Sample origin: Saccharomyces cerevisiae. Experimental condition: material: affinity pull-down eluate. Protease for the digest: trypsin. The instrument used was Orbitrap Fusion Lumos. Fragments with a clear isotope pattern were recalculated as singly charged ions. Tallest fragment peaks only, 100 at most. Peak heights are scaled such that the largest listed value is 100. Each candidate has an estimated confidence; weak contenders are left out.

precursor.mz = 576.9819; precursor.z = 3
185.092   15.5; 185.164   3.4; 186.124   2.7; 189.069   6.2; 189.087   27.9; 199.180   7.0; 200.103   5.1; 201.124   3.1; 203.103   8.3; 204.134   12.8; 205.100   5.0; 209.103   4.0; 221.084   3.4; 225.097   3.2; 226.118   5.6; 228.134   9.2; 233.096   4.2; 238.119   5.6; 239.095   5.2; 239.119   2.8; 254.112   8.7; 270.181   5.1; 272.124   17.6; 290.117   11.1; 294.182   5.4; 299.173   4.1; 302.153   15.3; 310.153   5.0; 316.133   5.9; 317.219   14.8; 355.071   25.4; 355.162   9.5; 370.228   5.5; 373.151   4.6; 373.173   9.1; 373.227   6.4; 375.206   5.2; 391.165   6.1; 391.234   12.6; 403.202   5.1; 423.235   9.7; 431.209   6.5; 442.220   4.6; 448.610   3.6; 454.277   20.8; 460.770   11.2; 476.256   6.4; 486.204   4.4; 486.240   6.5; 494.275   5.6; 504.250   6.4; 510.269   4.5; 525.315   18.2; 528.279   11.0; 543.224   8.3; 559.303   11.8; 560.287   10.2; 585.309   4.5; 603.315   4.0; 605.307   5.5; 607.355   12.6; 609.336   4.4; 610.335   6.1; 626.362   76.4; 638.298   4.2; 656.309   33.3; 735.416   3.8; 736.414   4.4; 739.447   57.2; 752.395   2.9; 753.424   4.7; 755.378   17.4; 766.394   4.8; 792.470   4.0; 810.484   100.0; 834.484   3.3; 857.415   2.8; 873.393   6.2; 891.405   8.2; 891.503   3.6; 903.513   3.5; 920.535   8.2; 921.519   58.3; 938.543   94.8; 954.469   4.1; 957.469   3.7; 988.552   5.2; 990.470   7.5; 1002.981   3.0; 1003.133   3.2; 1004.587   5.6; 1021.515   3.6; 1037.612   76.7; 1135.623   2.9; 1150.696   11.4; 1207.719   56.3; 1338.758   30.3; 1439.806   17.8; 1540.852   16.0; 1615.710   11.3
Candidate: STTTMGLVQALTAHLGK (prob. 99%)
Modified residues: none
Molecular formula: C74H129N21O24S
Error: -0.1 ppm
Intensity explained: 69%
Cleavages seen: 14 of 16
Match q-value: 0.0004
Source protein: C-1-tetrahydrofolate synthase, cytoplasmic (ADE3, P07245)
Position in protein: 391-407
Organism: Saccharomyces cerevisiae
Measured neutral mass: 1727.924 Da
Order not fixed by the main ion series: S1-T2, G16-K17
Peak assignments:
mz,ion
185.092,internal-TT-H2O
186.124,y2-H2O
189.069,internal-MG
189.087,b2
200.103,internal-QA
203.103,internal-TT
204.134,y2
205.100,internal-TM-CO
209.103,internal-AH
228.134,internal-VQ
233.096,internal-TM
270.181,internal-GLV
272.124,b3-H2O
290.117,internal-TMG
299.173,internal-VQA
302.153,internal-MGL
310.153,internal-TAH
317.219,y3
370.228,y7²⁺
373.173,b4-H2O
391.165,internal-TTMG
403.202,internal-TMGL
423.235,internal-LTAH
454.277,y4
460.770,y9-H2O²⁺
525.315,y5
609.336,y6-NH3
626.362,y6
739.447,y7
792.470,y8-H2O
810.484,y8
920.535,y9-H2O
921.519,y9-NH3
938.543,y9
1037.612,y10
1150.696,y11
1207.719,y12
1338.758,y13
1439.806,y14
1540.852,y15